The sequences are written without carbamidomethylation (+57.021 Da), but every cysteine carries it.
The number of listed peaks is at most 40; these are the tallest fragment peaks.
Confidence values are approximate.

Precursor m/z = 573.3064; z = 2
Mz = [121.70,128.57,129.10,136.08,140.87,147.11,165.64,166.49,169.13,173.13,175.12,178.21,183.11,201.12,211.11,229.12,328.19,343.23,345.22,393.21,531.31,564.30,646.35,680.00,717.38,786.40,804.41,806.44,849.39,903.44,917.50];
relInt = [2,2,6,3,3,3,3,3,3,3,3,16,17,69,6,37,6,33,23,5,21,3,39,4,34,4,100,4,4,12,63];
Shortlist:
1. EVISAN(deam)STPVK (high)
Elemental formula: C49H84N12O19; Theoretical neutral mass: 1144.5976 Da; Mass error: +0.6 ppm; Bonds covered: 7 of 10; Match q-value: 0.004; Observed mass: 1144.598 Da; Stretches of unproven order: E1-V2, S7-T8, P9-V10
Interpreted peaks: 804.41 is y(8); 201.12 is a(2); 917.50 is y(9); 646.35 is y(6); 229.12 is b(2); 717.38 is y(7); 343.23 is y(3); 531.31 is y(5); 129.10 is y(1)-H2O; 211.11 is b(2)-H2O; 786.40 is y(8)-H2O; 564.30 is precursor-H2O^2+; 147.11 is y(1)

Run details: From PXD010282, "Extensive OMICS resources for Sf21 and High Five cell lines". Species in the dataset: Spodoptera frugiperda and Trichoplusia ni. Recorded for this sample: strain: High Five; material: cells; extract: tryptic peptides, high pH reversed-phase prefractionated; method: MaxQuant Andromeda peak list, HCD FTMS. Protease: trypsin. Fragments with a clear isotope pattern were recalculated as singly charged ions.